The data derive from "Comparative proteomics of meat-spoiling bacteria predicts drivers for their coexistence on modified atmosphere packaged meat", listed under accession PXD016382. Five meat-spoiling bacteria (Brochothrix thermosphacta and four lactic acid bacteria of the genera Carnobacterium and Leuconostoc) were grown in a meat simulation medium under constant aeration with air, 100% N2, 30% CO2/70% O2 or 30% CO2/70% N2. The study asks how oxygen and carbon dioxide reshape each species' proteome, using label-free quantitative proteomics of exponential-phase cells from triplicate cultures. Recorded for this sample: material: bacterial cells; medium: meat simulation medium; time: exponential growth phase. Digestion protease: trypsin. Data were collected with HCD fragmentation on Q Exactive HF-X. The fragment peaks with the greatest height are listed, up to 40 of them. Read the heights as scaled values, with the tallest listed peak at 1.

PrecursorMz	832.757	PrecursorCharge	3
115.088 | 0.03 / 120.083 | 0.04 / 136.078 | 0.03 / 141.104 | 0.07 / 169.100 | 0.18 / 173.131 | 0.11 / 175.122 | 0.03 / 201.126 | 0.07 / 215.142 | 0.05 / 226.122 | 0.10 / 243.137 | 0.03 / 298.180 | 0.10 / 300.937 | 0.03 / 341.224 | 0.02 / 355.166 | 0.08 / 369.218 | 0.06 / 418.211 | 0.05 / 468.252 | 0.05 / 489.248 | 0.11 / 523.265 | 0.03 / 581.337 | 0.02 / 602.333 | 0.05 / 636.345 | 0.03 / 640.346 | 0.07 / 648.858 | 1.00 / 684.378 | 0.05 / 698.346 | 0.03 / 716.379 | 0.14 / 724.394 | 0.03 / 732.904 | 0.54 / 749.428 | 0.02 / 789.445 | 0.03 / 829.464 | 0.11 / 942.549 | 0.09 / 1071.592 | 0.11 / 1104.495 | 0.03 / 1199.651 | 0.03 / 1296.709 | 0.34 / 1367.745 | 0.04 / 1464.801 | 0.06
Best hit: ELINSLHPDLFIDYQTTDFSK
Est. probability: 60%
Other contenders: none close
Observed mass: 2495.249 Da
Interpreted peaks:
640.346	b11 2+
215.142	a2
120.083	F immonium
698.346	y6
243.137	b2
1104.495	y9
136.078	Y immonium